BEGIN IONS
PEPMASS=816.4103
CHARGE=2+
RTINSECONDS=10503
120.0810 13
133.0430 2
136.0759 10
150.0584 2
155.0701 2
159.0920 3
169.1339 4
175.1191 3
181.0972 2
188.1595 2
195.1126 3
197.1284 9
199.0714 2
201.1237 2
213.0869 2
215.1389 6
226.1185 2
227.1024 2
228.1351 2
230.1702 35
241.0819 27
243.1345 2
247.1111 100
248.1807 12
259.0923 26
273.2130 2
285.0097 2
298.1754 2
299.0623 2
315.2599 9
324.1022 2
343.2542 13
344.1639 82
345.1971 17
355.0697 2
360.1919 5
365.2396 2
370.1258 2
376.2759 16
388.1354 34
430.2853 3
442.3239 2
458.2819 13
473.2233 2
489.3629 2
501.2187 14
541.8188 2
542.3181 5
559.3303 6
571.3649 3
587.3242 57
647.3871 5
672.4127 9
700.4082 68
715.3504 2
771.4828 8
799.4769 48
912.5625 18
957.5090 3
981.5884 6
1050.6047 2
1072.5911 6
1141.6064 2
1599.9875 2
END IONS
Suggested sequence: (+229.16)-DLEIVLC(+57.02)SEPPM (prob. 0.90)
PTMs: a TMT 6/10/11-plex tag on the N-terminus and carbamidomethylation on C7
Intensity explained: 65%
Cleavages seen: 10 of 11
Taxon: Homo sapiens
Order taken from the database: S8-E9
Peak identities: 150.0584 y1; 247.1111 y2; 344.1639 y3; 345.1971 b1; 458.2819 b2; 587.3242 b3; 700.4082 b4; 799.4769 b5; 912.5625 b6; 1072.5911 b7; 1141.6064 b8-H2O; 430.2853 a2; 559.3303 a3; 672.4127 a4; 771.4828 a5; 195.1126 int(PP); 215.1389 int(LE-CO); 227.1024 int(EP); 243.1345 int(LE); 133.0430 Imm-C(cam); 230.1702 cleaved tag

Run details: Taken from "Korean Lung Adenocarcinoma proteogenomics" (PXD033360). The biological source of the sample is Homo sapiens. Proteins were digested with trypsin. Fragmentation by HCD; spectra measured on Q Exactive.